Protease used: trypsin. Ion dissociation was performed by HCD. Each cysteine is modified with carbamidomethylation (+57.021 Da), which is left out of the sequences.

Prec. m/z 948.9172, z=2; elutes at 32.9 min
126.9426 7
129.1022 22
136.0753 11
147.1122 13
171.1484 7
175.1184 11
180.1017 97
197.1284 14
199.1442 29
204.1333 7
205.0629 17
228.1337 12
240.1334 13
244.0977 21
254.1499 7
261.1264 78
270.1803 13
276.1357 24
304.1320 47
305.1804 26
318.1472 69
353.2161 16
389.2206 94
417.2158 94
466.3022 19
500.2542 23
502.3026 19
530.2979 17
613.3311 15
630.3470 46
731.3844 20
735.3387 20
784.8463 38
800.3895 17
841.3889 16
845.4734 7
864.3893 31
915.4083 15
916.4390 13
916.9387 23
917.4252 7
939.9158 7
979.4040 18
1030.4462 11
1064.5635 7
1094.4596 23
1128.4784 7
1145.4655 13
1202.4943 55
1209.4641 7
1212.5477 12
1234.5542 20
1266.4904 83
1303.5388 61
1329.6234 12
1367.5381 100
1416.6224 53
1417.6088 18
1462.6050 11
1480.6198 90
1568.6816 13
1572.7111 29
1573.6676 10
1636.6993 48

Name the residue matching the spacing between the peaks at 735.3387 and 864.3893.
The peaks are 129.0506 apart, matching glutamate (E) with residue mass 129.0426.

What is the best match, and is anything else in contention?
IM(+15.99)GVLTGDDDEGRM(+15.99)LNE [confident, 99%]

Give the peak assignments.
1367.5381 y12, 417.2158 b4, 389.2206 a4, 1480.6198 y13, 1266.4904 y11, 261.1264 b2, 318.1472 b3, 1303.5388 y12-CH4SO, 1202.4943 y11-CH4SO, 1416.6224 y13-CH4SO, 1636.6993 y15, 304.1320 internal-M(+15.99)GV, 864.3893 y7, 1572.7111 y15-CH4SO, 735.3387 y6, 466.3022 b5-CH4SO, 502.3026 a5, 979.4040 y8, 800.3895 y7-CH4SO, 205.0629 internal-M(+15.99)G, 530.2979 b5, 353.2161 b4-CH4SO, 613.3311 b6-H2O, 197.1284 b2-CH4SO, 1145.4655 y10-CH4SO, 270.1803 internal-GVL, 228.1337 internal-LN, 1030.4462 y9-CH4SO, 1462.6050 y13-H2O, 939.9158 p-H2O++, 1209.4641 y10, 254.1499 b3-CH4SO

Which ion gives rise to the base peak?
The signal at m/z 1367.5381 is annotated y12: the last 12 residues (TGDDDEGRMLNE), charge 1+.

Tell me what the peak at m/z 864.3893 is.
m/z 864.3893 is labelled y7, which refers to the last 7 residues (EGRMLNE), charge 1+.

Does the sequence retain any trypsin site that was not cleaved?
missed=1; after R13.